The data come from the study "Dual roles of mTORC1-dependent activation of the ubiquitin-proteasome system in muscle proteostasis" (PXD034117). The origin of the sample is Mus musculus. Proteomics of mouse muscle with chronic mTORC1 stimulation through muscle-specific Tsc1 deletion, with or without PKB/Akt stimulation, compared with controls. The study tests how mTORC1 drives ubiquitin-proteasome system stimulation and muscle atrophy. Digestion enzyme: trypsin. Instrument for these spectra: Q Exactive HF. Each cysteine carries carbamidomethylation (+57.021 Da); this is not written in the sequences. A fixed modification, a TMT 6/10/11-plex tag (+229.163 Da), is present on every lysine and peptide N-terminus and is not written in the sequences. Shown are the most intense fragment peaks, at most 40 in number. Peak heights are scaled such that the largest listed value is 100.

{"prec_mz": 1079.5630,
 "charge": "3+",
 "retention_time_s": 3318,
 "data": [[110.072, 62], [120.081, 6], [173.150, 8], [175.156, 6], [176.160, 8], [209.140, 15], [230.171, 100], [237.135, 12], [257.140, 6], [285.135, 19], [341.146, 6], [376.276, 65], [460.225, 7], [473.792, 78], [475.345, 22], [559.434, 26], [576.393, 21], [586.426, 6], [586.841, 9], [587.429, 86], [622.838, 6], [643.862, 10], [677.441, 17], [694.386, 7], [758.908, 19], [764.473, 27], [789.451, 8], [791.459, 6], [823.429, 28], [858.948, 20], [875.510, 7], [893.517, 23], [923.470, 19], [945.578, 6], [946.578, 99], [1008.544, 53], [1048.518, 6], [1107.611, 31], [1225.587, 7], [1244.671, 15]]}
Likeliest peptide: KPFDPENTEEAEFHVDESTTVK (prob. 99%)
PTMs: only the fixed ones | Calculated monoisotopic mass: 3235.6493 Da | Precursor mass error: +5.5 ppm | Backbone bonds with an ion: 18 of 21 | Observed mass: 3235.667 Da | Order taken from the database: P2-D4, P5-E6
Peak identities: 230.171 intact tag | 946.578 b4 | 587.429 b1 | 473.792 b4^2 | 376.276 y1 | 110.072 Imm-H | 1008.544 y7 | 1107.611 y8 | 823.429 b10^2 | 764.473 y5 | 559.434 a1 | 893.517 y6 | 475.345 y2 | 576.393 y3 | 858.948 b11^2 | 923.470 b12^2 | 285.135 int. FH | 758.908 b9^2 | 677.441 y4 | 209.140 int. HV-28 | 1244.671 y9 | 237.135 int. HV | 643.862 b7^2 | 586.841 b6^2 | 694.386 b8^2 | 875.510 y6-18 | 622.838 y9^2 | 341.146 int. PEN | 120.081 Imm-F | 257.140 int. FH-28